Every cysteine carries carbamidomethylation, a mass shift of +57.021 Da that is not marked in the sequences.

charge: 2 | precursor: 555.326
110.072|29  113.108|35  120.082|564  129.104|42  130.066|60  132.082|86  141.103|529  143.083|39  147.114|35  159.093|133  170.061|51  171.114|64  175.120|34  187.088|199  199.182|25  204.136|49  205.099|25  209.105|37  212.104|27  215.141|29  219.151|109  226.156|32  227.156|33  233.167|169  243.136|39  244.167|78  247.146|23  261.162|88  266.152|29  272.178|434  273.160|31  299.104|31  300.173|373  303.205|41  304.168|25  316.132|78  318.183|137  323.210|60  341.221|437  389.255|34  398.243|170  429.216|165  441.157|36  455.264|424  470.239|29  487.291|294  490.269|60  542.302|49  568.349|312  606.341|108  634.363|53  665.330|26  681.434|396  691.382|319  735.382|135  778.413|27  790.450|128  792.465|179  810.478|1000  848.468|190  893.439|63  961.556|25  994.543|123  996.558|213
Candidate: LWELIGGPPK
Est. probability: 0.99
Mods: none | Intensity explained: 56% | Protein: Thrombospondin-2 (THBS2, P35442) | Taxon: Homo sapiens
Annotated peaks:
110.072|29 [?]  113.108|35 [?]  120.082|564 [?]  129.104|42 [y1-H2O]  130.066|60 [?]  132.082|86 [?]  141.103|529 [?]  143.083|39 [?]  147.114|35 [y1]  159.093|133 [Imm-W]  170.061|51 [?]  171.114|64 [int. IG]  175.120|34 [?]  187.088|199 [?]  199.182|25 [?]  204.136|49 [?]  205.099|25 [?]  209.105|37 [?]  212.104|27 [int. GGP]  215.141|29 [int. EL-CO]  219.151|109 [?]  226.156|32 [y2-H2O]  227.156|33 [?]  233.167|169 [?]  243.136|39 [int. EL]  244.167|78 [y2]  247.146|23 [?]  261.162|88 [?]  266.152|29 [?]  272.178|434 [a2]  273.160|31 [?]  299.104|31 [?]  300.173|373 [b2]  303.205|41 [?]  304.168|25 [?]  316.132|78 [int. WE]  318.183|137 [?]  323.210|60 [y3-H2O]  341.221|437 [y3]  389.255|34 [?]  398.243|170 [y4]  429.216|165 [b3]  441.157|36 [?]  455.264|424 [y5]  470.239|29 [?]  487.291|294 [?]  490.269|60 [y9-NH3++]  542.302|49 [b4]  568.349|312 [y6]  606.341|108 [?]  634.363|53 [?]  665.330|26 [?]  681.434|396 [y7]  691.382|319 [?]  735.382|135 [?]  778.413|27 [?]  790.450|128 [?]  792.465|179 [y8-H2O]  810.478|1000 [y8]  848.468|190 [b8-H2O]  893.439|63 [?]  961.556|25 [?]  994.543|123 [?]  996.558|213 [y9]

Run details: Taxon: Homo sapiens. Peptide fragmentation: HCD.